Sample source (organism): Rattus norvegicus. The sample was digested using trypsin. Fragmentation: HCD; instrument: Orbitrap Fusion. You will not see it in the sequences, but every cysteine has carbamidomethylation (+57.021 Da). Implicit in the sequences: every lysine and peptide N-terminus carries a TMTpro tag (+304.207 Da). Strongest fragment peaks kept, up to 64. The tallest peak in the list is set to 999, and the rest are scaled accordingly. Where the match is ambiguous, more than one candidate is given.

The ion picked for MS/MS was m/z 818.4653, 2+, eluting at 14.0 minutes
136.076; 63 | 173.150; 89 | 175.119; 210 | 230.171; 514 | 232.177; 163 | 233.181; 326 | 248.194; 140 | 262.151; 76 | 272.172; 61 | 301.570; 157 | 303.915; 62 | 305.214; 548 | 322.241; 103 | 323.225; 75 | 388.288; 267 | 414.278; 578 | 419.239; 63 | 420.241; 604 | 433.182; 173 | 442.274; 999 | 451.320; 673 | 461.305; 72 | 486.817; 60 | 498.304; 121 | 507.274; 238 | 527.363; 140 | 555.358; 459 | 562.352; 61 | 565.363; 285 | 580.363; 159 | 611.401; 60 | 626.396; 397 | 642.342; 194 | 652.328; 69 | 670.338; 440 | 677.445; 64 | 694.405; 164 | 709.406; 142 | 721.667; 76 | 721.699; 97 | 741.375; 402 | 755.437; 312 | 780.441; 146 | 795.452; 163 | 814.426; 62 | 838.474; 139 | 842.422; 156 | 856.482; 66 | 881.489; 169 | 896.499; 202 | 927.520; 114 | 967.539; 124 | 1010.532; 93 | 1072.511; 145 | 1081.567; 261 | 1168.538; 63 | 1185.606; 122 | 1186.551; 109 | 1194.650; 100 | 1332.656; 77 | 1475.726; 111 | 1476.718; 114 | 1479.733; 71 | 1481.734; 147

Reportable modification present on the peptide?
None to report.

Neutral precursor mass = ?
It comes to 1634.916 Da, via (m/z − 1.00728) × 2.

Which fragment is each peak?
451.320: y1 +K | 580.363: y2 +E | 709.406: y3 +E | 780.441: y4 +A | 881.489: y5 +T | 1010.532: y6 +E | 1081.567: y7 +A | 1194.650: y8 +L | 442.274: b1 +H | 555.358: b2 +L | 626.396: b3 +A | 755.437: b4 +E | 856.482: b5 +T | 927.520: b6 +A | 1185.606: b8 +EE | 562.352: y2-18 | 838.474: b5-18 | 414.278: a1 | 527.363: a2 | 305.214: intact tag

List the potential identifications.
HLAETAEEK
Assignment confidence: high, 99%
Alternative assignments: none

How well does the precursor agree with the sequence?
The mass error is +2.2 ppm, as the calculated m/z is 818.4635.

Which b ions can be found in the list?
b1, b2, b3, b4, b5, b6 and b8.

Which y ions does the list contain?
y1, y2, y3, y4, y5, y6, y7 and y8.

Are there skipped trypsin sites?
Count: 0.